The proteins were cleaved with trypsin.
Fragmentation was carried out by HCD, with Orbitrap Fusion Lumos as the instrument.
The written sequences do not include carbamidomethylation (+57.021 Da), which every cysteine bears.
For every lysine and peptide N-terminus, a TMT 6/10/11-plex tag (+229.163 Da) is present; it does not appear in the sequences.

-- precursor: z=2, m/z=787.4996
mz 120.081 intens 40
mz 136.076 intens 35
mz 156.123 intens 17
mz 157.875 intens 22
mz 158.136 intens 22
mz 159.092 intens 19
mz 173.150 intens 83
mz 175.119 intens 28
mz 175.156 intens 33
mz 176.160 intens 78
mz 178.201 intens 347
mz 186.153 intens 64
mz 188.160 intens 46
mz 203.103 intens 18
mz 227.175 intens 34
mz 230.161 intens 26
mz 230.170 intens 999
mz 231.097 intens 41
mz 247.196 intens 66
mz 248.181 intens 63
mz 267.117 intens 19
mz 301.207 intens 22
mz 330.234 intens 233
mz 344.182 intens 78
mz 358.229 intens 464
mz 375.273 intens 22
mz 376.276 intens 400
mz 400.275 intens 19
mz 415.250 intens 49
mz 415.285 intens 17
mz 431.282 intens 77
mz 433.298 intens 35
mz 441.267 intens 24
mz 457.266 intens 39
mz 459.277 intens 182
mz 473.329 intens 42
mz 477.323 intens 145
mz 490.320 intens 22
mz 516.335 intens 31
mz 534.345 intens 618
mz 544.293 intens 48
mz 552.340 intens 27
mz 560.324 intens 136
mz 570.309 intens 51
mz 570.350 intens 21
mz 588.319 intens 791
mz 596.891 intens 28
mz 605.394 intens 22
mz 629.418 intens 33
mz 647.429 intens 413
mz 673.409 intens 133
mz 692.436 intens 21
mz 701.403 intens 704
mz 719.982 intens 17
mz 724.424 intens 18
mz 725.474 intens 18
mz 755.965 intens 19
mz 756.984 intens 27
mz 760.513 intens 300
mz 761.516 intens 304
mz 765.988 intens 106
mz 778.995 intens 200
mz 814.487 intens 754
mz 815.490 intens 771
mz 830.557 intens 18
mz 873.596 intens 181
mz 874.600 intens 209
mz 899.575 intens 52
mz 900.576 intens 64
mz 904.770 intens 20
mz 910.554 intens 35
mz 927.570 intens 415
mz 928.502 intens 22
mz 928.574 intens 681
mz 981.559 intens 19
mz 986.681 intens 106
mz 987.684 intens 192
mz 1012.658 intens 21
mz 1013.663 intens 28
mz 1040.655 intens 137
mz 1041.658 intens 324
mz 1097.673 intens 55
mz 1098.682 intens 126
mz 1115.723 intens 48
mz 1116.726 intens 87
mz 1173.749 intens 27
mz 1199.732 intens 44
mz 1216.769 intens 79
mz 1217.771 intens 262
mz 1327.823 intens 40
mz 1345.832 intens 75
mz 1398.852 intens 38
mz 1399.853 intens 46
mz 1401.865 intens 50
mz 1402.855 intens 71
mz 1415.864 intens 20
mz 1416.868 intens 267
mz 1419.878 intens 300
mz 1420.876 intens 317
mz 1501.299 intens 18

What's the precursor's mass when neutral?
Mass (neutral) 1572.985 Da, computed as (m/z − 1.00728) × 2.

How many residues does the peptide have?
Peptide length = 10 residues.

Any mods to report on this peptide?
No, none to report.

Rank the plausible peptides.
* QTELLLLGTK | 0.99

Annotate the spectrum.
internal-TE-28 203.103, internal-LL 227.175, cleaved tag 230.170, internal-TE 231.097, a1 330.234, internal-TEL 344.182, b1 358.229, y1 376.276, a2 431.282, b2-18 441.267, internal-TELL 457.266, b2 459.277, y2 477.323, y3-18 516.335, y3 534.345, a3 560.324, b3-18 570.309, b3 588.319, y4-18 629.418, y4 647.429, a4 673.409, b4 701.403, y5 760.513, b5 814.487, b5 iso1 815.490, y6 873.596, a6 899.575, b6 927.570, y7 986.681, a7 1012.658, b7 1040.655, b8 1097.673, y8 1115.723, y9 1216.769